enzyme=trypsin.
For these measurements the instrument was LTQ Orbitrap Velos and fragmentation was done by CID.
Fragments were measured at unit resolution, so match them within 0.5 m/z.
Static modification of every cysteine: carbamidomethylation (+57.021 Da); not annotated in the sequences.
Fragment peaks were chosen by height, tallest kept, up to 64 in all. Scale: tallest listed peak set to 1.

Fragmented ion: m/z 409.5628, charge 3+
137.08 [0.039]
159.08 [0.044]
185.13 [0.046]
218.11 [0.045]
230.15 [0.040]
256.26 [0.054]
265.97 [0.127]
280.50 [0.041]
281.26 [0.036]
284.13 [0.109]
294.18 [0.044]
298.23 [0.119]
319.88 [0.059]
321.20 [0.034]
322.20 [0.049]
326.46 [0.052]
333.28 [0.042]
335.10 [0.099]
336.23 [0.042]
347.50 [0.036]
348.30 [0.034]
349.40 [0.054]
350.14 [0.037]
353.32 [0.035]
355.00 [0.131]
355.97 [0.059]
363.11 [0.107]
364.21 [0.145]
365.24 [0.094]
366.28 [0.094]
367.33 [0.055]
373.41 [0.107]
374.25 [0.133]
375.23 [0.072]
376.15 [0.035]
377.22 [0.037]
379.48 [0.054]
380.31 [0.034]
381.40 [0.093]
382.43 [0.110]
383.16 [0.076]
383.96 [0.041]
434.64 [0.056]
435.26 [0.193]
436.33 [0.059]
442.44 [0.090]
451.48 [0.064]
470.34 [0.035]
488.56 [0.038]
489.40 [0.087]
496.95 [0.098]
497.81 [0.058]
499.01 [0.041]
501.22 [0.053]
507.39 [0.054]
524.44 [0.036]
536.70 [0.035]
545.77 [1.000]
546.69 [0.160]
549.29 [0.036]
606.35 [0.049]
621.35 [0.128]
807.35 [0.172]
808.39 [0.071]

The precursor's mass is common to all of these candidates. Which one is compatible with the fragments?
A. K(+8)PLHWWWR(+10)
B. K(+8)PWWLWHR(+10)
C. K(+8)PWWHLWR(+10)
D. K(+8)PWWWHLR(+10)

D

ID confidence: high, 99%
Peak identities: y1 = 185.13 | y2 = 298.23 | y3 = 435.26 | y4 = 621.35 | y5 = 807.35 | y7 2+ = 545.77 | y7 3+ = 364.21 | b4 = 606.35 | Imm-W = 159.08 | y3 iso1 = 436.33 | y5 iso1 = 808.39